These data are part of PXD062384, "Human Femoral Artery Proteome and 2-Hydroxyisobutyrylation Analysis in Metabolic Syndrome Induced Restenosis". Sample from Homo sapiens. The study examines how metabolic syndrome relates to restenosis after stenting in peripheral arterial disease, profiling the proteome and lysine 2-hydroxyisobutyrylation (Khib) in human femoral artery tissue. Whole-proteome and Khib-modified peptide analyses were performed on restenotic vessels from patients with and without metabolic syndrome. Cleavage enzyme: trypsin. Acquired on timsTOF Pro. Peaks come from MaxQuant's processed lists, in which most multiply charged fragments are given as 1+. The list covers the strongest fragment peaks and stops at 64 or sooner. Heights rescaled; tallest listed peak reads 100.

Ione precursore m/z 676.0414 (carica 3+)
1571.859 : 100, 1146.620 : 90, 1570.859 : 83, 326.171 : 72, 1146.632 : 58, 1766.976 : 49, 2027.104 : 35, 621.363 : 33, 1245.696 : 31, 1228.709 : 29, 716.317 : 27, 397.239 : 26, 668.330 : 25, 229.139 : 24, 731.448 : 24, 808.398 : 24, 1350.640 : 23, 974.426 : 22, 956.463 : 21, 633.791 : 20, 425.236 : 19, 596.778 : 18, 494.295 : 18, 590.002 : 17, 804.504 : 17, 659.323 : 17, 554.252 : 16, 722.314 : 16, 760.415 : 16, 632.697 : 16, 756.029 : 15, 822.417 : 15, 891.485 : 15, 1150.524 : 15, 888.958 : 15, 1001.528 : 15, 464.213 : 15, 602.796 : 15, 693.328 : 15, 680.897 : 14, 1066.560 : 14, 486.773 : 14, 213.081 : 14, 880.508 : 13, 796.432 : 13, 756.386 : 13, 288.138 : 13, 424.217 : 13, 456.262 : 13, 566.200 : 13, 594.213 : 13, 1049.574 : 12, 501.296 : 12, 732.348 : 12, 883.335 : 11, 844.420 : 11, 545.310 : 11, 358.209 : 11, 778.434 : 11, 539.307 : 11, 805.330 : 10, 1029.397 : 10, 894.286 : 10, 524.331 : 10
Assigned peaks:
y6	731.448
y9 +GNF	1049.574
y10 +P	1146.632
y11 +V	1245.696
y14 +PDL	1570.859
y16 +PV	1766.976
b4	456.262
b6 +PD	668.330
b8 +LV	880.508
internal PDL	326.171
internal PVPDLV	621.363
y14 iso1	1571.859
Peptide: MKPVPDLVPGNFKSQLQK (prob. 90%)
PTMs: none
Precursor error: -2.8 ppm
Intensity explained: 36%
Backbone bonds with an ion: 7 of 17
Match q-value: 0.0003
From protein: Fibrinogen alpha chain (FGA, P02671)
Residues: 226-243
Precursor neutral mass: 2025.102 Da